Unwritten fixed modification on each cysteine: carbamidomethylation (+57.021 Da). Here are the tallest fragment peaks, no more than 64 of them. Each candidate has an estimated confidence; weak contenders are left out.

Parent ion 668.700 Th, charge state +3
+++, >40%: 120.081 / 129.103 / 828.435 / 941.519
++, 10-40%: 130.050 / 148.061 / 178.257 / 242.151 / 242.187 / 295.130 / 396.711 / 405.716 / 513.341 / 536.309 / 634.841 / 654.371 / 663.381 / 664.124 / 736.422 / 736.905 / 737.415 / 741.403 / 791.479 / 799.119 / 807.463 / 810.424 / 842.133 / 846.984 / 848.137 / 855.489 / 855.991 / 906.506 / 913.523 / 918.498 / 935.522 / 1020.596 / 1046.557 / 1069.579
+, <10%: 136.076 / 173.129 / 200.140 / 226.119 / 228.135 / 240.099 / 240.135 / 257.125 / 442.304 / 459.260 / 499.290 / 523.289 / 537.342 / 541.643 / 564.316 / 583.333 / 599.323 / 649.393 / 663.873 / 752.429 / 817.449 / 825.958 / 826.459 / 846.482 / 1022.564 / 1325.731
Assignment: NIRQAASSLQQASLKLFE
Match confidence: 99%
Modifications: none
Monoisotopic mass: 2003.0800 Da
Matched intensity: 58%
Bonds covered: 13 of 17
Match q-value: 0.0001
Source protein: Stress-70 protein, mitochondrial (HSPA9, P38646)
Residues: 632-649
Neutral mass: 2003.078 Da
Fragment assignments: 148.061 y1, 295.130 y2, 536.309 y4, 649.393 y5, 736.422 y6, 807.463 y7, 935.522 y8, 228.135 b2, 583.333 b5, 654.371 b6, 741.403 b7, 828.435 b8, 941.519 b9, 1069.579 b10, 599.323 b11²⁺, 634.841 b12²⁺, 855.489 b16²⁺, 130.050 y1-H2O, 918.498 y8-NH3, 459.260 y8-H2O²⁺, 1046.557 y9-NH3, 523.289 y9-H2O²⁺, 810.424 b8-H2O, 405.716 b8-H2O²⁺, 846.482 b16-H2O²⁺, 846.984 b16-NH3²⁺, 200.140 a2, 913.523 a9, 242.151 internal-LQ, 242.187 internal-LK, 257.125 internal-QQ, 442.304 internal-SLKL, 120.081 F immonium, 855.991 b16²⁺ 13C

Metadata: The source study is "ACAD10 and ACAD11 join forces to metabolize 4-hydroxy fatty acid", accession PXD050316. The biological source of the sample is Homo sapiens. Conditions of this sample: material: cell lysate affinity pull-down; extract: anti-HA pull-down. Protease used: Glu-C. Instrument = Orbitrap Fusion Lumos; fragmentation = HCD.